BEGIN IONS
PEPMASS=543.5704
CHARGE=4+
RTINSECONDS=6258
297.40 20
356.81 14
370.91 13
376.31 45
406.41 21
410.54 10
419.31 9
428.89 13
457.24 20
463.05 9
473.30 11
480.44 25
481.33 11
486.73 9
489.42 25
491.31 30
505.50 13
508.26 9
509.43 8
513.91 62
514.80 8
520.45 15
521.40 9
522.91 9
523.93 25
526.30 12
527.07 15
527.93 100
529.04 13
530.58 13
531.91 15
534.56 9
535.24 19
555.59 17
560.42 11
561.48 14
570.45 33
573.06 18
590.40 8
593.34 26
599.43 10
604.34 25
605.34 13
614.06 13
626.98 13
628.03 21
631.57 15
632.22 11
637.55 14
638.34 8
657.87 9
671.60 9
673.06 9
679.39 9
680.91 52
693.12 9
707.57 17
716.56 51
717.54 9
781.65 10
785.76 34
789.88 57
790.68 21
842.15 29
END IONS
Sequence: (+229.16)-LHLFASEQREEIIK(+229.16)
P(correct): 99%
Close rivals: -
Modified residues: a TMT 6/10/11-plex tag on the N-terminus and a TMT 6/10/11-plex tag on K14 | Elemental formula: C93[13C]8H165N23[15N]2O27 | From protein: DnaJ homolog subfamily C member 13 (DNAJC13, O75165) | Position in protein: 179-192 | Neutral mass: 2170.252 Da | Order taken from the database: L1-H2, Q8-E11
Peak identities:
- 297.40: b3^2+
- 370.91: b4^2+
- 376.31: y1
- 406.41: b5^2+
- 480.44: b2
- 481.33: b2 13C
- 489.42: y2
- 573.06: y7^2+
- 593.34: b3
- 637.55: y8^2+
- 680.91: y9^2+
- 716.56: y10^2+
- 785.76: b11^2+
- 789.88: y11^2+
- 842.15: b12^2+

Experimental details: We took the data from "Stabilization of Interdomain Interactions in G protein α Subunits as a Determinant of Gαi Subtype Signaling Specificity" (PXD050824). organism=Homo sapiens. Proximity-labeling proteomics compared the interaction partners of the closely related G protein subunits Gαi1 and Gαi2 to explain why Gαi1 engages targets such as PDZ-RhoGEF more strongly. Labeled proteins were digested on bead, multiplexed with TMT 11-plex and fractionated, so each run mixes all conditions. Digested with trypsin. Data were collected with CID fragmentation on Orbitrap Fusion. Low-resolution MS/MS; allow 0.5 m/z on fragment masses.